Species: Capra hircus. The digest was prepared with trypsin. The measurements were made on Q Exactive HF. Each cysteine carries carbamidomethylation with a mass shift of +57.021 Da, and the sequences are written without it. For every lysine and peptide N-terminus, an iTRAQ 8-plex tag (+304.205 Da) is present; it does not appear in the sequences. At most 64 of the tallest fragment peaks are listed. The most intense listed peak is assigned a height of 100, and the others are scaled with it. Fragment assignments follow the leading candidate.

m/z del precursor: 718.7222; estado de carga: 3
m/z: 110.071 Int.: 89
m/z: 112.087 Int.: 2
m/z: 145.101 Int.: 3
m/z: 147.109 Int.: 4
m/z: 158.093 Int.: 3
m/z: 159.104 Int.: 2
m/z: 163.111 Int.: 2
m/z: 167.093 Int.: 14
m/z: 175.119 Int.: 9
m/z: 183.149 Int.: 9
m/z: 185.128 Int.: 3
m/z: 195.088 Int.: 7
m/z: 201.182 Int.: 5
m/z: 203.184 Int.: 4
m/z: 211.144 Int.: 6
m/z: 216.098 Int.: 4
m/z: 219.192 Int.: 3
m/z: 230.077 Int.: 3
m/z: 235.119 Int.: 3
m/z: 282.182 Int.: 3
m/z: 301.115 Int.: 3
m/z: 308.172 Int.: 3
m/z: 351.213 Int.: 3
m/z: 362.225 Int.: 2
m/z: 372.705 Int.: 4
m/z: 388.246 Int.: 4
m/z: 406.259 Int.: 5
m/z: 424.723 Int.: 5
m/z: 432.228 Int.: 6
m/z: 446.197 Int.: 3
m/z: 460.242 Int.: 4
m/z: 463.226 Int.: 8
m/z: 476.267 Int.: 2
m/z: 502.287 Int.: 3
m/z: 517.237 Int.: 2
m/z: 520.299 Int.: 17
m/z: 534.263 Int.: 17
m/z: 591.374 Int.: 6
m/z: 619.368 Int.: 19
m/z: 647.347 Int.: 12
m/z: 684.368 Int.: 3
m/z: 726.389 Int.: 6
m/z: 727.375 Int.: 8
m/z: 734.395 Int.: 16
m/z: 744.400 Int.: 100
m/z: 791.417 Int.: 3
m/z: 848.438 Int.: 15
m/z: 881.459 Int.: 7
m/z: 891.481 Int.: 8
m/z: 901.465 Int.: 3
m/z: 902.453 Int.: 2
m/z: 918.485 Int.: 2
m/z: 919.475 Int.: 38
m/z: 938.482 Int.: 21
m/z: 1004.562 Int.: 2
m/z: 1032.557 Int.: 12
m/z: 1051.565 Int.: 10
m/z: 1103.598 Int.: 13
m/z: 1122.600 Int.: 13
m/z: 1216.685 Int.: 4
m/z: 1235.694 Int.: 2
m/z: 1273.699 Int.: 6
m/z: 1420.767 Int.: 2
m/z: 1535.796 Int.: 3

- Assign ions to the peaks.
  y1 +R at 175.12, y5 at 463.23, y6 +A at 534.26, y7 +L at 647.35, y8 +P at 744.40, y8(2+) at 372.71, y9 +H at 881.46, y10 +G at 938.48, y11 +L at 1051.57, y12 +A at 1122.60, y13 +I at 1235.69, y16 +GGA at 1420.77, y17 +N[Deamidated] at 1535.80, b1 +T at 406.26, b2 +N at 520.30, b3 +V at 619.37, b4 +N[Deamidated] at 734.40, b5 +G at 791.42, b6 +G at 848.44, b7 +A at 919.48, b8 +I at 1032.56, b9 +A at 1103.60, b10 +L at 1216.69, b11 +G at 1273.70, b17(2+) at 918.49, y1-NH3 at 158.09, y5-NH3 at 446.20, y6-NH3 at 517.24, y8-H2O at 726.39, y8-NH3 at 727.38, y9-H2O(2+) at 432.23, b2-H2O at 502.29, b7-H2O at 901.47, b7-NH3 at 902.45, a3 at 591.37, a7 at 891.48, a8 at 1004.56, internal-GH-CO at 167.09, internal-PL-CO at 183.15, internal-AI at 185.13, internal-GH at 195.09, internal-PL at 211.14, internal-AGS at 216.10, internal-N[Deamidated]GG at 230.08, internal-HP at 235.12, internal-PLA at 282.18, internal-N[Deamidated]GGA at 301.12, internal-LGH at 308.17, imm. H at 110.07, imm. R-NH3 at 112.09

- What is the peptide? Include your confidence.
  TNVN[Deamidated]GGAIALGHPLAGSGSR (confidence 0.99)